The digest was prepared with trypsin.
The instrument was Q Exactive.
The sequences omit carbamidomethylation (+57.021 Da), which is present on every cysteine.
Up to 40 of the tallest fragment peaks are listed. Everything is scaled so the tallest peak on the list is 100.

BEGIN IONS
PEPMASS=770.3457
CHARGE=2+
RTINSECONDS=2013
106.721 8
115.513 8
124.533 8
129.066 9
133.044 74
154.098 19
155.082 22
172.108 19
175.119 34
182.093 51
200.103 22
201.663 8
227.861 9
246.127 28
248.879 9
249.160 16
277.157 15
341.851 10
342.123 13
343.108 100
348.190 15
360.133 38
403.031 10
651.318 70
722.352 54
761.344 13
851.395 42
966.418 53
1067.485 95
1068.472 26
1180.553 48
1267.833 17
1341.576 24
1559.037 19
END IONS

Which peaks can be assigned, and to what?
129.07: AG internal, 133.04: immonium C(cam), 172.11: a2, 175.12: y1, 182.09: b2-H2O, 200.10: b2, 342.12: b3-H2O, 343.11: b3-NH3, 360.13: b3, 651.32: y6, 722.35: y7, 761.34: parent-H2O²⁺, 851.40: y8, 966.42: y9, 1067.49: y10, 1180.55: y11

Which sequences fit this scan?
QACLTDEAGGNTFR
Conf.: 0.99

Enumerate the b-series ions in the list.
b2 and b3.